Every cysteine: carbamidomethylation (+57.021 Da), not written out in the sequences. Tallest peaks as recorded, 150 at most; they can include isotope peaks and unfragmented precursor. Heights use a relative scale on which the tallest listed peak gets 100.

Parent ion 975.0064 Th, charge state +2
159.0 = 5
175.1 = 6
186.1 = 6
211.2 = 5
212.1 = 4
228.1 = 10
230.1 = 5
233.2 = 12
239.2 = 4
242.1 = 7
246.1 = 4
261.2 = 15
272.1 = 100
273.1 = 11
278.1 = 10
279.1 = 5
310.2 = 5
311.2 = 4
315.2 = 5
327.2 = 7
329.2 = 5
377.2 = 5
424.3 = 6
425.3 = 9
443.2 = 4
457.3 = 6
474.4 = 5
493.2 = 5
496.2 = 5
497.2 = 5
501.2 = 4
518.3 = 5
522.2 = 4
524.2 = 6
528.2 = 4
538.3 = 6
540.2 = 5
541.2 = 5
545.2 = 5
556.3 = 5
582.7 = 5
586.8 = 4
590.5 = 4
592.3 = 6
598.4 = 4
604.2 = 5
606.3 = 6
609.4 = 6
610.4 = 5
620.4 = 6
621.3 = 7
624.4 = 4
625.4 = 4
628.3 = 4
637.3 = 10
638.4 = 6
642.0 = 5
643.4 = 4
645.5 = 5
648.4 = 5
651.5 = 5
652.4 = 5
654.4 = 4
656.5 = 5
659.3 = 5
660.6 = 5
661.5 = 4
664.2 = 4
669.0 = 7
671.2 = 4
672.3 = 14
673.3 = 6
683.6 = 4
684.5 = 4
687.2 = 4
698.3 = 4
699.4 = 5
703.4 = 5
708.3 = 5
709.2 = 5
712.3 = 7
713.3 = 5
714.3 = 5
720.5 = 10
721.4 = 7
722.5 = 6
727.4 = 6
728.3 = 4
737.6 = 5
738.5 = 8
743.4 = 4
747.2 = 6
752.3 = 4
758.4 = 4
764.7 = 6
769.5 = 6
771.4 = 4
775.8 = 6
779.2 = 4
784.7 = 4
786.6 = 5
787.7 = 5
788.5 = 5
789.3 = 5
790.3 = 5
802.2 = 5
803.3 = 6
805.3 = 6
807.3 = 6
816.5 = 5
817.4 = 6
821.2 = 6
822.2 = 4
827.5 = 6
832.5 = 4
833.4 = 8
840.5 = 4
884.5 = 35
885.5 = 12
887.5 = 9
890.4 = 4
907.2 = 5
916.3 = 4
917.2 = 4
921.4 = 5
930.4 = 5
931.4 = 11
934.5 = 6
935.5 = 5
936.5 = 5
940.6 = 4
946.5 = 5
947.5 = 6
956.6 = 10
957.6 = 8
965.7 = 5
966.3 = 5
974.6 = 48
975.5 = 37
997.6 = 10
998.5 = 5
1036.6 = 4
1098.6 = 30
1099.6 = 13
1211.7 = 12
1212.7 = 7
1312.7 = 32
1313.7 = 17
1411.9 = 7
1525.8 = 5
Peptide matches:
#1 LFYNVTITIPDSTPDPR 0.99
PTMs: none | Elemental formula: C89H137N21O28 | Precursor mass error: +2.1 ppm | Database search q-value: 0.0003 | Protein match: Uncharacterized protein (Tb07.27E10.330, Q57ZH8) | Protein's organism: Trypanosoma brucei | Precursor neutral mass: 1947.998 Da
Fragment annotation:
175.1 → y1
272.1 → y2
672.3 → y6
884.5 → y8
997.6 → y9
1098.6 → y10
1211.7 → y11
1312.7 → y12
1411.9 → y13
1525.8 → y14
261.2 → b2
424.3 → b3
538.3 → b4
637.3 → b5
738.5 → b6
654.4 → y6-H2O
620.4 → b5-NH3
720.5 → b6-H2O
934.5 → b8-H2O
233.2 → a2
609.4 → a5
673.3 → y6 13C
885.5 → y8 13C
998.5 → y9 13C
1099.6 → y10 13C
1212.7 → y11 13C
1313.7 → y12 13C

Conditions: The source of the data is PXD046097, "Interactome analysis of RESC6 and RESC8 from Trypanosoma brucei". Organism of origin: Trypanosoma brucei. Experimental condition: strain: procyclic form 29-13; material: mitochondrial extract; extract: streptavidin pulldown of biotinylated proteins; genotype: RESC6-TurboID, RESC14 RNAi. Peptides were generated by digestion with trypsin. Acquisition: HCD on Orbitrap Fusion Lumos. Expect fragment mass errors of up to 0.5 m/z.